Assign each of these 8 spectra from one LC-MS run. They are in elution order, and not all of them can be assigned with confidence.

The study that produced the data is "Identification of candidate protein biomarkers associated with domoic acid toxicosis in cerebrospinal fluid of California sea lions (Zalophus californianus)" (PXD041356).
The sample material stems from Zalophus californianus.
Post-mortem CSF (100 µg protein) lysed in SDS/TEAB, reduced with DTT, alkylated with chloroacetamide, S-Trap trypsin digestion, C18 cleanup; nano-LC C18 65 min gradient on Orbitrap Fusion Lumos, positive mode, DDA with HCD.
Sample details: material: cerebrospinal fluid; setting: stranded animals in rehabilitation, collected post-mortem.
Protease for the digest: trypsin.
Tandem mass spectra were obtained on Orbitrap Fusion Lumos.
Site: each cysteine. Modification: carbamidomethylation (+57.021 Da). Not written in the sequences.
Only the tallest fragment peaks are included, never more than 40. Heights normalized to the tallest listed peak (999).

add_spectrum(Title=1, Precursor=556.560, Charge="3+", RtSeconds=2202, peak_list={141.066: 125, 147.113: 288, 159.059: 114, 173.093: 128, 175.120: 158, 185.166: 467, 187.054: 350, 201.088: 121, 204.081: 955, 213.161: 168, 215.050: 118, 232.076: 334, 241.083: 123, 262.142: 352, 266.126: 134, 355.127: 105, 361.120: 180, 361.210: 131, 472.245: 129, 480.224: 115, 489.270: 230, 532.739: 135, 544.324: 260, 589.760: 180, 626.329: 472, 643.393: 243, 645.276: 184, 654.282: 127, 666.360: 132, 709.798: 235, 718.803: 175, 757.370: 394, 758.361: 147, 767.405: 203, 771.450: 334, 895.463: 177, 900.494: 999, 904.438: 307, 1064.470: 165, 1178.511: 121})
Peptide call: CAEENCFMHQVDK
Reliability: 0.99
Alternative assignments: none found
Marked peaks: 147.113 (y1); 262.142 (y2); 361.210 (y3); 489.270 (y4); 626.329 (y5); 757.370 (y6); 904.438 (y7); 1064.470 (y8); 532.739 (y8^2); 1178.511 (y9); 589.760 (y9^2); 654.282 (y10^2); 718.803 (y11^2); 232.076 (b2); 361.120 (b3); 472.245 (y4-NH3); 645.276 (y10-H2O^2); 709.798 (y11-H2O^2); 204.081 (a2); 173.093 (internal AE-CO); 201.088 (internal AE); 266.126 (internal HQ); 480.224 (internal HQVD)
Likely co-fragmented peptide: VIEQVQQIR (2+, m/z 556.83): 175.120 (y1); 213.161 (b2); 544.324 (y4); 643.393 (y5); 771.450 (y6); 900.494 (y7)

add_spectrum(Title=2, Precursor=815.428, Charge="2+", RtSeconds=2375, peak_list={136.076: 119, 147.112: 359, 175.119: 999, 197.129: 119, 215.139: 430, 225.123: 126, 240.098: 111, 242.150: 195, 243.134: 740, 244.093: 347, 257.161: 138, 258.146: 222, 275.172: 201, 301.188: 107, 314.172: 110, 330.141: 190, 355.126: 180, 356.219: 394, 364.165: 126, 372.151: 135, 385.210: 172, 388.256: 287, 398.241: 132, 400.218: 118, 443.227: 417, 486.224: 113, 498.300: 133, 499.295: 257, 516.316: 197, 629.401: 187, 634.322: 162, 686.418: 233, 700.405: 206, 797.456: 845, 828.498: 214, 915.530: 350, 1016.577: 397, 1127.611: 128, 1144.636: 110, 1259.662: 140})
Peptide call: LEQDQTSAQLQLQK
Reliability: 0.99
Alternative assignments: none found
Marked peaks: 147.112 (y1); 275.172 (y2); 388.256 (y3); 516.316 (y4); 629.401 (y5); 828.498 (y7); 915.530 (y8); 1016.577 (y9); 1144.636 (y10); 1259.662 (y11); 243.134 (b2); 486.224 (b4); 257.161 (y2-H2O); 258.146 (y2-NH3); 1127.611 (y10-NH3); 225.123 (b2-H2O); 215.139 (a2); 242.150 (internal QL); 244.093 (internal QD); 372.151 (internal QDQ); 400.218 (internal SAQL)

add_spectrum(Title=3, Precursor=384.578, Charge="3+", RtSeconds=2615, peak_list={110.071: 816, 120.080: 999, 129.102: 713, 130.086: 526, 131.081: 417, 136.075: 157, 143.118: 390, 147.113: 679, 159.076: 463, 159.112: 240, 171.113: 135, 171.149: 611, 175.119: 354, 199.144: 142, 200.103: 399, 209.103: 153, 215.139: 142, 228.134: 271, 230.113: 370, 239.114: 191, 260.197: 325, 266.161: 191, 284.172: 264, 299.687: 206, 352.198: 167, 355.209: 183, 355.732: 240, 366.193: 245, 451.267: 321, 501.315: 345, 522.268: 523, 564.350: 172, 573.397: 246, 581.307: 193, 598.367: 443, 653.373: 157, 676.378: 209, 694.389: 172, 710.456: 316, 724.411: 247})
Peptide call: VSAALHTLVLK
Reliability: 0.90
Alternative assignments: none found
Marked peaks: 147.113 (y1); 260.197 (y2); 573.397 (y5); 710.456 (y6); 355.732 (y6^2); 129.102 (y1-H2O); 130.086 (y1-NH3); 159.112 (a2); 230.113 (internal SAA); 352.198 (internal LHT); 451.267 (internal HTLV); 110.071 (immonium H)

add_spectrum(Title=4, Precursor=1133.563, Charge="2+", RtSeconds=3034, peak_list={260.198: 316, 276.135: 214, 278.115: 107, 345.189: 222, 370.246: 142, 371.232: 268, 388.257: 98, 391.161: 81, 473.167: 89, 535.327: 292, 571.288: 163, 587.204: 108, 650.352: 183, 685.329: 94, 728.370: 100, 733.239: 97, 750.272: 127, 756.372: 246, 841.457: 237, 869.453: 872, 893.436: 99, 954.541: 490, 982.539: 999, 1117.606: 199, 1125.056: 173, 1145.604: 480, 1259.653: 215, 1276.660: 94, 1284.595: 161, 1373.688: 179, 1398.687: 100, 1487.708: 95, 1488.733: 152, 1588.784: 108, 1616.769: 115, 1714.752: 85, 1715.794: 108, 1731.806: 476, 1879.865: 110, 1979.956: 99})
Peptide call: TSRPENAIIYNNNEDFQIK
Reliability: 0.99
Alternative assignments: none found
Marked peaks: 260.198 (y2); 388.257 (y3); 535.327 (y4); 650.352 (y5); 893.436 (y7); 1284.595 (y10); 345.189 (b3); 571.288 (b5); 685.329 (b6); 756.372 (b7); 869.453 (b8); 982.539 (b9); 1145.604 (b10); 1259.653 (b11); 1373.688 (b12); 1616.769 (b14); 1731.806 (b15); 370.246 (y3-H2O); 371.232 (y3-NH3); 1714.752 (b15-NH3); 728.370 (a7); 841.457 (a8); 954.541 (a9); 1117.606 (a10); 1588.784 (a14); 1125.056 (p-NH3^2); 276.135 (internal FQ); 278.115 (internal YN); 391.161 (internal DFQ); 473.167 (internal NNED)

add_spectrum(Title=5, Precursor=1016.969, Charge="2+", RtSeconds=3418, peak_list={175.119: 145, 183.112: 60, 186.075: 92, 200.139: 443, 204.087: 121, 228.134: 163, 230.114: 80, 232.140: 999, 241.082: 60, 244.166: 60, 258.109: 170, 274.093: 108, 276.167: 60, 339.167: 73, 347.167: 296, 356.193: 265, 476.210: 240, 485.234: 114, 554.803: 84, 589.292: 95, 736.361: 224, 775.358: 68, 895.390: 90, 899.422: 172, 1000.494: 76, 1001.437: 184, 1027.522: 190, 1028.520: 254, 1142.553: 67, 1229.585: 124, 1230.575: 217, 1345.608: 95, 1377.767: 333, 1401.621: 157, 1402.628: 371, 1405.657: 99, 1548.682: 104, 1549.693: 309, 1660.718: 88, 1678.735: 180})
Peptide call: NLQEFGDSDKYFIEDGR
Reliability: 0.99
Alternative assignments: none found
Marked peaks: 175.119 (y1); 232.140 (y2); 347.167 (y3); 476.210 (y4); 589.292 (y5); 736.361 (y6); 899.422 (y7); 1027.522 (y8); 1142.553 (y9); 1229.585 (y10); 1401.621 (y12); 1548.682 (y13); 228.134 (b2); 356.193 (b3); 485.234 (b4); 1660.718 (y14-NH3); 339.167 (b3-NH3); 200.139 (a2); 230.114 (internal QE-CO); 258.109 (internal QE)

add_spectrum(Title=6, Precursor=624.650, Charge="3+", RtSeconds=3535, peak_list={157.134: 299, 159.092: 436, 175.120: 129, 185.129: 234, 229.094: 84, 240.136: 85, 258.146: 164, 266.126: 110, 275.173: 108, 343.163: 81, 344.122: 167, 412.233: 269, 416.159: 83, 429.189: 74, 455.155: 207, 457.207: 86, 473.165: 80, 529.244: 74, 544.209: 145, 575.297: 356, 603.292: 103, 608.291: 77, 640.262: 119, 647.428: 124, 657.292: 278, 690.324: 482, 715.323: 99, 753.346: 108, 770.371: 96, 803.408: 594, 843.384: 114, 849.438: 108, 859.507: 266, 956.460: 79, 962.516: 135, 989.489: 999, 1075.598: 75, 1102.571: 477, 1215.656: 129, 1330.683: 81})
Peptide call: IAENNDLLWLDYHQK
Reliability: 0.99
Alternative assignments: none found
Marked peaks: 275.173 (y2); 412.233 (y3); 575.297 (y4); 690.324 (y5); 803.408 (y6); 989.489 (y7); 1102.571 (y8); 1215.656 (y9); 1330.683 (y10); 185.129 (b2); 657.292 (b6); 770.371 (b7); 258.146 (y2-NH3); 640.262 (b6-NH3); 753.346 (b7-NH3); 157.134 (a2); 229.094 (internal NN); 266.126 (internal HQ); 343.163 (internal NDL); 344.122 (internal NND); 416.159 (internal DYH); 429.189 (internal YHQ); 457.207 (internal NNDL); 473.165 (internal ENND); 529.244 (internal LDYH); 159.092 (immonium W)
Likely co-fragmented peptide: SFRPDFVLIR (2+, m/z 625.36): 175.120 (y1); 603.292 (b5); 647.428 (y5); 859.507 (y7); 962.516 (b8); 1075.598 (b9)

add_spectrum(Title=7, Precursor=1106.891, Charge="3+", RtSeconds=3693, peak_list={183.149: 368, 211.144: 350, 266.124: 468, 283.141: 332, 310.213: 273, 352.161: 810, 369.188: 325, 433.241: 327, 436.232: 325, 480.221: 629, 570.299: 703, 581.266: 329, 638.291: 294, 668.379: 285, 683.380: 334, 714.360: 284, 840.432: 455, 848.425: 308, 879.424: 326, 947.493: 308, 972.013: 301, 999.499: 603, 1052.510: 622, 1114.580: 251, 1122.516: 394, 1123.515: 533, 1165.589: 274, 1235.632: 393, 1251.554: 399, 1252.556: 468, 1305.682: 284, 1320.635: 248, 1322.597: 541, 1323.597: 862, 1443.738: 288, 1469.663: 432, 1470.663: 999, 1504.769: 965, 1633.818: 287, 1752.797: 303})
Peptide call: LGNQETVVLEAHDLNQNTEVTVTVHDFPAK
Reliability: 0.60
Alternative assignments: none found
Marked peaks: 714.360 (y6); 1114.580 (y10); 1443.738 (y13); 1633.818 (b15)
Likely co-fragmented peptide: AMLSGPGQFAENETNEVNFR (2+, m/z 1106.01): 436.232 (y3); 1122.516 (y9); 1251.554 (y10); 1322.597 (y11); 1469.663 (y12)

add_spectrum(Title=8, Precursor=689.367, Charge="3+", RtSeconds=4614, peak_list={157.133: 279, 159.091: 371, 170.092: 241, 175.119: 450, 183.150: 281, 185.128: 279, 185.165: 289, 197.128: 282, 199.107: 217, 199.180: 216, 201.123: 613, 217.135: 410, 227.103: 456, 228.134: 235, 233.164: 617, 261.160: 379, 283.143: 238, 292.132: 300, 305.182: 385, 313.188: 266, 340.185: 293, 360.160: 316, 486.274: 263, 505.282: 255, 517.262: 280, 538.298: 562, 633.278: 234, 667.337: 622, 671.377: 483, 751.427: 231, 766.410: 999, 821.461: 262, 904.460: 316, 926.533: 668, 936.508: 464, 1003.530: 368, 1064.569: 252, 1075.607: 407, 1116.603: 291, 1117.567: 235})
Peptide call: TTTNVLGDSLGAGIVEYLSR
Reliability: 0.90
Alternative assignments: none found
Marked peaks: 175.119 (y1); 538.298 (y4); 667.337 (y5); 766.410 (y6); 936.508 (y8); 1064.569 (y10); 517.262 (b5)